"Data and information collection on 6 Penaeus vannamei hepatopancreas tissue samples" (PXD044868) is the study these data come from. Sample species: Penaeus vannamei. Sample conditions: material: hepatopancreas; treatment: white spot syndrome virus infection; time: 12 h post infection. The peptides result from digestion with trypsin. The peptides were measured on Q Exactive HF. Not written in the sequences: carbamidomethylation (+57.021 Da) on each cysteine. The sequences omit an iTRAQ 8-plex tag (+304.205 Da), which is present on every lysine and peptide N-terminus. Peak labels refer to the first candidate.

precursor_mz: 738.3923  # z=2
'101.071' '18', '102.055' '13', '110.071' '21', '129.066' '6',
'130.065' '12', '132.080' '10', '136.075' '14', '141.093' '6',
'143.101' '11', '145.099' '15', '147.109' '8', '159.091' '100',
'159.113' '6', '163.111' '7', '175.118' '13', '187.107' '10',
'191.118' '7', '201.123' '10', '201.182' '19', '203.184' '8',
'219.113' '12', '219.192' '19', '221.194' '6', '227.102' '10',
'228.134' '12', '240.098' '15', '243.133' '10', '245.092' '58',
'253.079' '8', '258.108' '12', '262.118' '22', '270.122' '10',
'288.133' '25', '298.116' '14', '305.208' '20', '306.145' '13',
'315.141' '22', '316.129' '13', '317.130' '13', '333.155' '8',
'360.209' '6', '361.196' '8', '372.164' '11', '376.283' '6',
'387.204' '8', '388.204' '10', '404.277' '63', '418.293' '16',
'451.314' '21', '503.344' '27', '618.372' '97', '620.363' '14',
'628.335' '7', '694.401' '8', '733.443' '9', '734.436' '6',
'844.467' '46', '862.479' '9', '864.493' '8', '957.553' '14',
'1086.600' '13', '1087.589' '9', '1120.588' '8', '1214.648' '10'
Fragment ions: y2 +WG 262.118 | b1 +V 404.277 | b2 +V 503.344 | b3 +D 618.372 | b5 +PE 844.467 | b6 +L 957.553 | b7 +E 1086.600 | b8 +Q 1214.648 | y3-H2O 372.164 | a1 376.283 | Q immonium 101.071 | E immonium 102.055 | W immonium 159.091 | cleaved tag 305.208
Call: VVDPELEQWG (prob. 99%)
Chemical formula: C60[13C]7H102N15[15N]O21 | Matched intensity: 43% | Bonds covered: 7 of 9 | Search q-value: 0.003 | Source protein: Trehalase (C7M84_011816, A0A3R7MUE6) | Residues: 55-64 | Species: Penaeus vannamei | Neutral mass: 1474.770 Da | Peptide ends: one end was not made by the enzyme